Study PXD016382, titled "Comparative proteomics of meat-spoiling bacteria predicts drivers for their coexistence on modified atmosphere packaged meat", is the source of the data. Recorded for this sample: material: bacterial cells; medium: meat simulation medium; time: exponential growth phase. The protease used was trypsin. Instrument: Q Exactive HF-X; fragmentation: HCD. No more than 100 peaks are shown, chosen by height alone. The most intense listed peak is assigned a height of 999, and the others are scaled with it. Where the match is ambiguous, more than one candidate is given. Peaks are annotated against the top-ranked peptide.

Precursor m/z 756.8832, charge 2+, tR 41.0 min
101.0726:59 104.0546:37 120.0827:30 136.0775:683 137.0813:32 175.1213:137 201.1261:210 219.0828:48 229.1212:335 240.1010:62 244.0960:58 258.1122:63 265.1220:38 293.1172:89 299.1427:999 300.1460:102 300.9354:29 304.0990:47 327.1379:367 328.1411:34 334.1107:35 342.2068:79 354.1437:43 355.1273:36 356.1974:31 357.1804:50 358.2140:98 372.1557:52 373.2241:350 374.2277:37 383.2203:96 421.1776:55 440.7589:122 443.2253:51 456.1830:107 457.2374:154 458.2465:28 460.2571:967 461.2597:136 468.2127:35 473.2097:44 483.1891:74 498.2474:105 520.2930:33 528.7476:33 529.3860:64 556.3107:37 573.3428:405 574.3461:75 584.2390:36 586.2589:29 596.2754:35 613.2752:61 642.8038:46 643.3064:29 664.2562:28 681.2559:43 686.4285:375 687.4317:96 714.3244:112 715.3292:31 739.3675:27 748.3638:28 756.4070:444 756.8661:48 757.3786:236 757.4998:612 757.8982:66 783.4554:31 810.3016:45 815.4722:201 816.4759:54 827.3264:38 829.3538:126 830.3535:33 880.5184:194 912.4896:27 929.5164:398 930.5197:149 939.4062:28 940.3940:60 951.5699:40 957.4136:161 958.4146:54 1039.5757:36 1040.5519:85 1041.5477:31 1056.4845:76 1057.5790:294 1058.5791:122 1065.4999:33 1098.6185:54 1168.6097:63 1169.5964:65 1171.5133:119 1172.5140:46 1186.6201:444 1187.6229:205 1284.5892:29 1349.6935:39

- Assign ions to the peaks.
  175.12 -> y1+; 373.22 -> y3+; 460.26 -> y4+; 573.34 -> y5+; 686.43 -> y6+; 815.47 -> y7+; 929.52 -> y8+; 1057.58 -> y9+; 1186.62 -> y10+; 1349.69 -> y11+; 327.14 -> b2+; 456.18 -> b3+; 584.24 -> b4+; 827.33 -> b6+; 356.20 -> y3-NH3+; 443.23 -> y4-NH3+; 556.31 -> y5-NH3+; 912.49 -> y8-NH3+; 1039.58 -> y9-H2O+; 1040.55 -> y9-NH3+; 1168.61 -> y10-H2O+; 1169.60 -> y10-NH3+; 681.26 -> b5-NH3+; 810.30 -> b6-NH3+; 299.14 -> a2+; 748.36 -> precursor-NH3++; 201.13 -> IS internal; 240.10 -> EQ-H2O internal; 244.10 -> NE internal; 258.11 -> EQ internal; 265.12 -> YE-CO internal; 293.12 -> YE internal; 354.14 -> EQN-H2O internal; 357.18 -> NEL internal; 372.16 -> EQN internal; 421.18 -> YEQ internal; 101.07 -> imm. Q; 136.08 -> imm. Y; 137.08 -> imm. Y iso1; 300.15 -> a2+ iso1; 328.14 -> b2+ iso1; 374.23 -> y3+ iso1; 461.26 -> y4+ iso1; 574.35 -> y5+ iso1; 687.43 -> y6+ iso1; 816.48 -> y7+ iso1; 930.52 -> y8+ iso1; 1041.55 -> y9-NH3+ iso1; 1058.58 -> y9+ iso1; 1187.62 -> y10+ iso1

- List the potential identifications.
  * YYEQNELISPTR (high, 99%)

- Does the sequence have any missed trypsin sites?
  Count: 0.

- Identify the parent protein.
  MerR family transcriptional regulator (KII88_01015, A0AB35FWP3, Leuconostoc gelidum), residues 31 to 42; number of other genes with the same peptide: 1.